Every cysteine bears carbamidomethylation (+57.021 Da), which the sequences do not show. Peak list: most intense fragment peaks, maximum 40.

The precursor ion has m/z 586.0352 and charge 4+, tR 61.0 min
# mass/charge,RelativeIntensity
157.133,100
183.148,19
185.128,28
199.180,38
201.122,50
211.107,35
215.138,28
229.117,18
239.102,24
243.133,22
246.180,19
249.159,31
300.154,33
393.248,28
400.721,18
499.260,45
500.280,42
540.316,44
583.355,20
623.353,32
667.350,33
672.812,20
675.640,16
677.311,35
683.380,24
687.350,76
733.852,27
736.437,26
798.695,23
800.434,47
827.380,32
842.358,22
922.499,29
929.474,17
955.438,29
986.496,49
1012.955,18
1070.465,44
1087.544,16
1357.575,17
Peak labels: {"157.133": "a2", "185.128": "b2", "246.180": "y2", "300.154": "b3", "393.248": "y3", "400.721": "y6^2", "499.260": "internal DLNR", "540.316": "y4", "623.353": "y5-CH4SO", "683.380": "b6", "687.350": "y5", "736.437": "y6-CH4SO", "800.434": "y6", "922.499": "y8-CH4SO", "929.474": "y7", "986.496": "y8", "1087.544": "y9"}
Candidate peptides:
1. AIDLNRPACQDTGEIM(+15.99)FFVK 0.99
PTMs: oxidation on M16; Formula: C102H161N27O32S2; Precursor mass error: -5.4 ppm; Intensity explained: 50%; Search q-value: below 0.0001; Measured neutral mass: 2340.112 Da

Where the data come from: Proteins were digested with trypsin. The fragmentation method was HCD, and the measurements were made on Orbitrap Fusion Lumos.